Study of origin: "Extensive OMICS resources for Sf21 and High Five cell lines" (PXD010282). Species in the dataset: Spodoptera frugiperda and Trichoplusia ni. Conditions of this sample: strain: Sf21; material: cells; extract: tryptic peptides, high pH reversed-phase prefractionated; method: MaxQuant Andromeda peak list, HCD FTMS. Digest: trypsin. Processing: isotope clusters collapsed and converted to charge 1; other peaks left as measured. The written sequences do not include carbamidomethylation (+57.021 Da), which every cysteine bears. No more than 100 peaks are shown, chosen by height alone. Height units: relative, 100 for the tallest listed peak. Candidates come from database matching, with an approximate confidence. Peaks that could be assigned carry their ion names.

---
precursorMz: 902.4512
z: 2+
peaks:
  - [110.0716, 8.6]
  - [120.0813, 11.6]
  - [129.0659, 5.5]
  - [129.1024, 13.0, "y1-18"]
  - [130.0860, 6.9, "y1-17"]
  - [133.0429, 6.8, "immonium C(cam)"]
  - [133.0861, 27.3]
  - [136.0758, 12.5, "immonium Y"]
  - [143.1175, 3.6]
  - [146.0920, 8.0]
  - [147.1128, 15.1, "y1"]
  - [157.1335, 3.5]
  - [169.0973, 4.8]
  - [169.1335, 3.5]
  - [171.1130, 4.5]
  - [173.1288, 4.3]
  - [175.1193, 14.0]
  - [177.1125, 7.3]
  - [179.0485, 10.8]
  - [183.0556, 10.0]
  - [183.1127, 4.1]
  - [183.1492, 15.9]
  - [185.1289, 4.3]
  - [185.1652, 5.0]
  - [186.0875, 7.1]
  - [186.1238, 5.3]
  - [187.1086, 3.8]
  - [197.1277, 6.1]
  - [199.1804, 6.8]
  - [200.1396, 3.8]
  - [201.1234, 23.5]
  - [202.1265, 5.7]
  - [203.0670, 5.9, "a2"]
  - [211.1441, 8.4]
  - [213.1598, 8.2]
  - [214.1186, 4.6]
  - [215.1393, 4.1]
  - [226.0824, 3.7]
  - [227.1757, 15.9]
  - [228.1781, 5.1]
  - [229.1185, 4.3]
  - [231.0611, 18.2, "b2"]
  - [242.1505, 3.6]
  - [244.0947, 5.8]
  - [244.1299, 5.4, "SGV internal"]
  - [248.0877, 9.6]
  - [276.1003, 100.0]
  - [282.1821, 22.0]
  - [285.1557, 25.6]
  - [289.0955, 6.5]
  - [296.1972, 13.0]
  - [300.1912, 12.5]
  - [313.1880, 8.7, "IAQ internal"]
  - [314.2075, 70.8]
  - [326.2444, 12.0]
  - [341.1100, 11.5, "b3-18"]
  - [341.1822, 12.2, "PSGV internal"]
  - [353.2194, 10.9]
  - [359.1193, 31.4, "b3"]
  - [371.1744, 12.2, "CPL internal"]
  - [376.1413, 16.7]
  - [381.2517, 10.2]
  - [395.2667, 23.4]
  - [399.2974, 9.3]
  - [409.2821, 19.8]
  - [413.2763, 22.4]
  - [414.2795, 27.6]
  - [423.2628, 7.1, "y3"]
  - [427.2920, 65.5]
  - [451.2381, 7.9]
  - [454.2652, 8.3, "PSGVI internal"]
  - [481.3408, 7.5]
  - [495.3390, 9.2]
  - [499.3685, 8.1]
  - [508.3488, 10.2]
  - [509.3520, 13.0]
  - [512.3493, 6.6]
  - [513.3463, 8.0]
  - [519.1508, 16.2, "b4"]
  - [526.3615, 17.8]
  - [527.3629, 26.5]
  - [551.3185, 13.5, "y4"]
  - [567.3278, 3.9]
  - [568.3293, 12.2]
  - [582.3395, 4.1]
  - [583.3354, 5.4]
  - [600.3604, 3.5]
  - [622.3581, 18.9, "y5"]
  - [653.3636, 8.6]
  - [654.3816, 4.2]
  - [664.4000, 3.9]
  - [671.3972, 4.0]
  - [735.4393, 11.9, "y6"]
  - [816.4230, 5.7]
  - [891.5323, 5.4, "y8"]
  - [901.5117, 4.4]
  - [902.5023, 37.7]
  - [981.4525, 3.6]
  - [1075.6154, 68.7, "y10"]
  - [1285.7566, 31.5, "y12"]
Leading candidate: DDQCPLPSGVIAQYLK
Confidence in the match: 99%
Theoretical neutral mass: 1802.8873 Da | Explained intensity: 26% | Bond coverage: 10 of 15 | Residues whose order the peaks leave open: P5-L6, P7-S8, G9-V10, Y14-L15